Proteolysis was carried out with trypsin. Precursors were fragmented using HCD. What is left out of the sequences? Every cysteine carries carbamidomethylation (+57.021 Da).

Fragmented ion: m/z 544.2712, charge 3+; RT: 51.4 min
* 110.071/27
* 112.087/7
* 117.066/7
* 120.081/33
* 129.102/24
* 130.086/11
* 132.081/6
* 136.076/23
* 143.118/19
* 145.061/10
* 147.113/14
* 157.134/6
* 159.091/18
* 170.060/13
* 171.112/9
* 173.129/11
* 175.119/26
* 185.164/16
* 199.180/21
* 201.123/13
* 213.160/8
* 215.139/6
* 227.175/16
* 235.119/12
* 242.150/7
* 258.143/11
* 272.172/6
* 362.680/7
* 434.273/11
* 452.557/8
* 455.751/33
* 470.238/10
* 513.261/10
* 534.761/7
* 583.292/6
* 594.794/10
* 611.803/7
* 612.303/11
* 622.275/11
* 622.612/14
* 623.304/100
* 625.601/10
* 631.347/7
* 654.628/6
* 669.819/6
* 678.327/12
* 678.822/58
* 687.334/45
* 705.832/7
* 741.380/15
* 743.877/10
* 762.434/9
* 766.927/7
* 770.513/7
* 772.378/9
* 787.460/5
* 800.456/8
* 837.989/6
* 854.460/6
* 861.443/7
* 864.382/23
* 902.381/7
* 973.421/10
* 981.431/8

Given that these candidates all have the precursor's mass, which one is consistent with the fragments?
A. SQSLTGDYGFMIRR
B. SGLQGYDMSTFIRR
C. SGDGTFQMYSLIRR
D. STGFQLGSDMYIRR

B
For the b and y ions, the match counts are 2 for A, 10 for B, 4 for C and 2 for D.

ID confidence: very strong, 99%
Peak identities:
175.119,y1 +R
455.751,y7++
513.261,y8++ +D
594.794,y9++ +Y
623.304,y10++ +G
687.334,y11++ +Q
743.877,y12++ +L
772.378,y13++ +G
145.061,b2 +SG
258.143,b3 +L
762.434,y6-NH3
678.327,y11-H2O++
678.822,y11-NH3++
117.066,a2
143.118,int GL-CO
171.112,int GL
242.150,int LQ
112.087,R-NH3 immonium
120.081,F immonium
136.076,Y immonium